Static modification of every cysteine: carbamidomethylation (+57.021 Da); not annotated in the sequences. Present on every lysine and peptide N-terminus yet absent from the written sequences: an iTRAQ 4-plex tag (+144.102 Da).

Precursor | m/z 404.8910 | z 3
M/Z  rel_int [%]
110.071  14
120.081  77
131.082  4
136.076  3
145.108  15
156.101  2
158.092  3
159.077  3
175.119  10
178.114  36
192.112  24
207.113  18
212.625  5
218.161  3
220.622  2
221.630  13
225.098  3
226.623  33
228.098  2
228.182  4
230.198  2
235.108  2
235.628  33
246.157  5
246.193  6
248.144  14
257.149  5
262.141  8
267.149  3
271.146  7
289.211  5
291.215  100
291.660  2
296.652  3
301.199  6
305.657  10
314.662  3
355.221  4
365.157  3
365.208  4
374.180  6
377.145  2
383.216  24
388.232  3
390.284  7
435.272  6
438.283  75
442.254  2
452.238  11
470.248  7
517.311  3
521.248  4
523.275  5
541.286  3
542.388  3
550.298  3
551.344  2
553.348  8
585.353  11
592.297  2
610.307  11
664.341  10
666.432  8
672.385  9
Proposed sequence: THSASFFK [99%]
Mods: only the fixed ones
Chemical formula: C51[13C]6H85N13[15N]2O14
Theoretical neutral mass: 1211.6542 Da
Error: -2.5 ppm
Annotation: 291.215 [y1], 438.283 [y2], 585.353 [y3], 672.385 [y4], 246.157 [b1], 383.216 [b2], 192.112 [b2 2+], 470.248 [b3], 235.628 [b3 2+], 541.286 [b4], 271.146 [b4 2+], 314.662 [b5 2+], 365.208 [b2-H2O], 452.238 [b3-H2O], 226.623 [b3-H2O 2+], 523.275 [b4-H2O], 262.141 [b4-H2O 2+], 610.307 [b5-H2O], 305.657 [b5-H2O 2+], 218.161 [a1], 355.221 [a2], 442.254 [a3], 131.082 [SA-CO internal], 159.077 [SA internal], 207.113 [SF-CO internal], 225.098 [HS internal], 235.108 [SF internal], 110.071 [immonium H], 120.081 [immonium F], 145.108 [tag ion]

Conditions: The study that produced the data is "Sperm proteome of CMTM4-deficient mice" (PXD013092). Origin (species): Mus musculus. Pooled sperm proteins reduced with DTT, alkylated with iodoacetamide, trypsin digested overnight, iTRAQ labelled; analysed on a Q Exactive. Recorded for this sample: material: sperm; itraq mix: Cmtm4 knockout and wild type. Proteins were cut into peptides with trypsin. Note that the instrument was Q Exactive.